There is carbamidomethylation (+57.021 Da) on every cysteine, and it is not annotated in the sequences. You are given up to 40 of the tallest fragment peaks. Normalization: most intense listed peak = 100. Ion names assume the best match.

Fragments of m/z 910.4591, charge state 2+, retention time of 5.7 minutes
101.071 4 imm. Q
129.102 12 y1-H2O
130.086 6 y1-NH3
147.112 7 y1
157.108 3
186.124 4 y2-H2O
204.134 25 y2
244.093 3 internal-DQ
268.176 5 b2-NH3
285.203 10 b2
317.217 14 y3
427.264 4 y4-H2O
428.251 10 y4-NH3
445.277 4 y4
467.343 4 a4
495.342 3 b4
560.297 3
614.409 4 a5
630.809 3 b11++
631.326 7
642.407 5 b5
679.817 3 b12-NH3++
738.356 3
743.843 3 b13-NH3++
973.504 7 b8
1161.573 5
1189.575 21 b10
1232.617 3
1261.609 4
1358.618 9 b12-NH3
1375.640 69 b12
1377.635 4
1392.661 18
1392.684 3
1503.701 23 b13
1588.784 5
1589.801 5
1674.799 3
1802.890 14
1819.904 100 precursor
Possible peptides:
#1 RKPLFCGNSEADQLGK (0.99)
Modifications: only the fixed ones; Molecular formula: C77H126N24O25S; Calculated monoisotopic mass: 1818.9047 Da; Matched intensity: 82%; Bonds covered: 10 of 15; Measured neutral mass: 1818.904 Da; Residues the ladder does not order: R1-K2, P3-L4, C6-N8, S9-E10

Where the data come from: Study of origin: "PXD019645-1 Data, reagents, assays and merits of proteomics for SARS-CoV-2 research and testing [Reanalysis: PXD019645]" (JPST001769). Proteins were proteolysed with trypsin. Acquired on Orbitrap Fusion Lumos.